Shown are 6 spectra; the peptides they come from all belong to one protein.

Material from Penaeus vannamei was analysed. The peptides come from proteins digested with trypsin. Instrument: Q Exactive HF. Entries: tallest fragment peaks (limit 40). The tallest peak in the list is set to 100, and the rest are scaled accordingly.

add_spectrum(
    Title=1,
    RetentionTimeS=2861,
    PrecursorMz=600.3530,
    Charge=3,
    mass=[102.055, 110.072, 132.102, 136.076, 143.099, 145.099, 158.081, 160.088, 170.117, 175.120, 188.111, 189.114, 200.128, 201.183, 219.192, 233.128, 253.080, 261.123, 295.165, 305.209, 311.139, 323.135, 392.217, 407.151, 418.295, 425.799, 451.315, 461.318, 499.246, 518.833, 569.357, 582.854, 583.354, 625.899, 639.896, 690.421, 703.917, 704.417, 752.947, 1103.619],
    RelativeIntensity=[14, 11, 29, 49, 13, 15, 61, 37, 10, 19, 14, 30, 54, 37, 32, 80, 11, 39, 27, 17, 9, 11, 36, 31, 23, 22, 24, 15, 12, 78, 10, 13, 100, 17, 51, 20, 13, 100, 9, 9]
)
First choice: [+304.2054]-LK[+304.2054]ADELEPYL
Chance of being right: 0.99
Peak annotations:
704.417	b7^2
583.354	b5^2
233.128	PY-CO internal
518.833	b4^2
639.896	b6^2
136.076	imm. Y
261.123	PY internal
392.217	y3
132.102	y1
295.165	y2
418.295	b1
425.799	b2^2
305.209	tag ion
461.318	b3^2
102.055	imm. E
752.947	b8^2

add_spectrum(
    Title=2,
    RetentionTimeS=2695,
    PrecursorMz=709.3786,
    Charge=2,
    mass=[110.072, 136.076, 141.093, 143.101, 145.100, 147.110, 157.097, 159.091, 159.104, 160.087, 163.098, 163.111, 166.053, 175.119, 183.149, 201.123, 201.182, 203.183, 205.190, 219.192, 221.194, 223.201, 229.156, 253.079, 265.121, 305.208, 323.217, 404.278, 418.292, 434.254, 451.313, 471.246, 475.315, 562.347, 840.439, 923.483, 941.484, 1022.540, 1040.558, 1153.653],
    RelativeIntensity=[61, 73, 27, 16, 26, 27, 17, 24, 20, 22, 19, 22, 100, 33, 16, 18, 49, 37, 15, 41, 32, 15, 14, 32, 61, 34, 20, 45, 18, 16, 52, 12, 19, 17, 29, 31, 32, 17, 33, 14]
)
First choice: [+304.2054]-VASYDTVLVM[+15.9949]
Chance of being right: 0.99
Peak annotations:
166.053	y1
136.076	imm. Y
265.121	y2
404.278	b1
1040.558	b7
941.484	b6
923.483	b6-H2O
840.439	b5
475.315	b2
201.123	y2-CH4SO
1022.540	b7-H2O
562.347	b3
1153.653	b8

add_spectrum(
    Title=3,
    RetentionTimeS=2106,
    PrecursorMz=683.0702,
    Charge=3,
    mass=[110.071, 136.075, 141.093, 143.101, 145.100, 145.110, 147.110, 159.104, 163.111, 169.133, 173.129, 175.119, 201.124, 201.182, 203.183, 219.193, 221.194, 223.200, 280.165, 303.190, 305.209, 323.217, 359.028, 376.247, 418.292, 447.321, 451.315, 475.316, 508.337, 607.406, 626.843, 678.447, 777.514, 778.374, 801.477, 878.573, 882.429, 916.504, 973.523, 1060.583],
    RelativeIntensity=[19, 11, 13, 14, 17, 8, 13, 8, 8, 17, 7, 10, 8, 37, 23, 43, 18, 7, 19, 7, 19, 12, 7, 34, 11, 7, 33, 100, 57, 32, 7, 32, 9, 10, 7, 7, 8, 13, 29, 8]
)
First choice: [+304.2054]-AVPTQDGPVTVAVGK[+304.2054]
Chance of being right: 0.99
Peak annotations:
475.316	b2
508.337	y2
376.247	b1
451.315	y1
607.406	y3
678.447	y4
973.523	b7
916.504	b6
777.514	y5
201.124	VT internal
801.477	b5
878.573	y6
173.129	VT-CO internal
447.321	a2

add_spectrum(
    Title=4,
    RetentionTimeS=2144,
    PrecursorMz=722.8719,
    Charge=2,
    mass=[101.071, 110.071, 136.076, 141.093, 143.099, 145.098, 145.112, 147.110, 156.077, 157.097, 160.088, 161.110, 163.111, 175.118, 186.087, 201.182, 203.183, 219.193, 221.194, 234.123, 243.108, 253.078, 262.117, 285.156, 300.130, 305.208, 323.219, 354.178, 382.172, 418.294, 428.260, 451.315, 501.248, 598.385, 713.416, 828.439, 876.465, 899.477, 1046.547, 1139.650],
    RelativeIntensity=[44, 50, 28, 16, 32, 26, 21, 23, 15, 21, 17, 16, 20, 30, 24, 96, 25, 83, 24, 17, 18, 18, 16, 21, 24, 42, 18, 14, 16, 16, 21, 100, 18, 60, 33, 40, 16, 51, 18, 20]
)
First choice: VGQNFADDFK[+304.2054]
Chance of being right: 0.99
Peak annotations:
451.315	y1
598.385	y2
899.477	y5
101.071	imm. Q
828.439	y4
713.416	y3
300.130	GQN internal
157.097	b2
285.156	b3
1046.547	y6
382.172	b4-NH3

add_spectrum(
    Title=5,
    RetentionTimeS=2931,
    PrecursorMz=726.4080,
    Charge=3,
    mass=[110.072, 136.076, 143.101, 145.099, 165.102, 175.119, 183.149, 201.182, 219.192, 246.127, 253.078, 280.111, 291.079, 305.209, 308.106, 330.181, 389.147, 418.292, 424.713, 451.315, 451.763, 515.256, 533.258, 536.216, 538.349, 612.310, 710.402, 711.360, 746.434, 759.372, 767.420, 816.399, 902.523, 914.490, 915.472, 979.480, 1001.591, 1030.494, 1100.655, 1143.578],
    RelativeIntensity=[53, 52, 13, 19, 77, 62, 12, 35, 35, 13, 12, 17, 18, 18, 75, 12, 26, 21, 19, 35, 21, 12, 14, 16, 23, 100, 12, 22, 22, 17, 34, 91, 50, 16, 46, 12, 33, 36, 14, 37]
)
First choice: [+304.2054]-LGAAEVGVVYFGGDSK[+304.2054]
Chance of being right: 0.99
Peak annotations:
136.076	imm. Y
902.523	b7
451.315	y1
767.420	y5
1001.591	b8
538.349	y2
746.434	b5
418.292	b1
914.490	y6
1100.655	b9
710.402	y4

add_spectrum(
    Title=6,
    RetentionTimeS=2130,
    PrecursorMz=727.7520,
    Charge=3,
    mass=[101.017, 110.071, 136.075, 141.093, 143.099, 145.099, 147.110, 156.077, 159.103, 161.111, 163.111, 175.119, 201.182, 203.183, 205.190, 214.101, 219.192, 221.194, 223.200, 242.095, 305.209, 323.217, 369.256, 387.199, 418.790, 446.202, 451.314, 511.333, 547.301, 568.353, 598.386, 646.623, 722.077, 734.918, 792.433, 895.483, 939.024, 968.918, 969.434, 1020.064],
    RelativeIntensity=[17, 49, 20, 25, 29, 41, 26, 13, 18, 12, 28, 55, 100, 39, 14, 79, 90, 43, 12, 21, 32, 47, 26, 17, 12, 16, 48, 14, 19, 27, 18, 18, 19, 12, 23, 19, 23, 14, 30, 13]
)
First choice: [+304.2054]-K[+304.2054]VGQNFADDFK[+304.2054]
Chance of being right: 0.99
Peak annotations:
451.314	y1
305.209	tag ion
568.353	b5^2
369.256	b1^2
792.433	b9^2
722.077	parent-NH3^3
598.386	y2
511.333	b4^2
734.918	b8^2
418.790	b2^2

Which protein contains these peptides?
Protein disulfide-isomerase (C7M84_004883, A0A423TJ95).

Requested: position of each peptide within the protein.
VASYDTVLVM (33-42), LGAAEVGVVYFGGDSK (144-159), KVGQNFADDFK (275-285), VGQNFADDFK (276-285), LKADELEPYL (341-350), AVPTQDGPVTVAVGK (354-368).

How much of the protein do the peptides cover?
13%, that is 62 of 485 residues.